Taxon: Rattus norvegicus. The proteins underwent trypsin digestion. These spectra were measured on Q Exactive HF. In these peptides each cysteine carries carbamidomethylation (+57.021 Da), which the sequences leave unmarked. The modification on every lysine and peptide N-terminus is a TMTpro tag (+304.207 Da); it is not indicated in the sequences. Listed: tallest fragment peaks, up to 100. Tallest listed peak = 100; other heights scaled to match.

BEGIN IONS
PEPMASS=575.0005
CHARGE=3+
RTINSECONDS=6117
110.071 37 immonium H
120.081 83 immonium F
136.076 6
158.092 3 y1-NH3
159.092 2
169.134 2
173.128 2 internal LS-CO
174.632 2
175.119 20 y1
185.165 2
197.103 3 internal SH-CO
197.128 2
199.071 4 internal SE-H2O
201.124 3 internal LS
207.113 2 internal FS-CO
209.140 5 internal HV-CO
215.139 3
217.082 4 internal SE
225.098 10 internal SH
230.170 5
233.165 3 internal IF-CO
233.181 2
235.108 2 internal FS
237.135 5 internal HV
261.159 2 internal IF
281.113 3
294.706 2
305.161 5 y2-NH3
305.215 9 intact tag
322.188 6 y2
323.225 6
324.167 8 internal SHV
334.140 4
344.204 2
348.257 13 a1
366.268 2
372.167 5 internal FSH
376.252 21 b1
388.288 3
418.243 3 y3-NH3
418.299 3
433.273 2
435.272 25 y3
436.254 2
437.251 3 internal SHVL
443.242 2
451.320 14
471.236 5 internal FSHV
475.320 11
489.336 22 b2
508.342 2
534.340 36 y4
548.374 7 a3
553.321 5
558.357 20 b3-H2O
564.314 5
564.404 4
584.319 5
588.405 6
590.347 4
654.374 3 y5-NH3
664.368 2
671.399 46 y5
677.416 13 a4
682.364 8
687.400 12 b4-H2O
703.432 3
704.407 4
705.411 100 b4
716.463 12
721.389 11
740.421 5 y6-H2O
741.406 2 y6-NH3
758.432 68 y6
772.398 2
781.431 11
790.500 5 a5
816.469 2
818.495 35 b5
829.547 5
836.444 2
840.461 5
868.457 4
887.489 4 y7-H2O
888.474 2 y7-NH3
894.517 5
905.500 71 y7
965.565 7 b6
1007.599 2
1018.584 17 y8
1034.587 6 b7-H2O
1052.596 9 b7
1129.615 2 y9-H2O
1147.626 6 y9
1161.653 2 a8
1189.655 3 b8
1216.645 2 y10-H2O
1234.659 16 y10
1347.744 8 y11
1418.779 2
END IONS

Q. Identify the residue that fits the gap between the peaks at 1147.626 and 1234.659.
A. Gap: 87.033 | Match: serine (S) | Residue mass: 87.032

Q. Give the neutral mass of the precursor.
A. 1721.980 Da, i.e. (m/z − 1.00728) × 3.

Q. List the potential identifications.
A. ALSEIFSHVLFR
Confidence: 99%
Probable co-eluting peptide: AVLQLLVEGALHR, charge 3, m/z 575.02; its peaks: b2 475.320, y5 553.321, b3 588.405, y6 682.364, b4 716.463, y7 781.431, b5 829.547, y8 894.517, y9 1007.599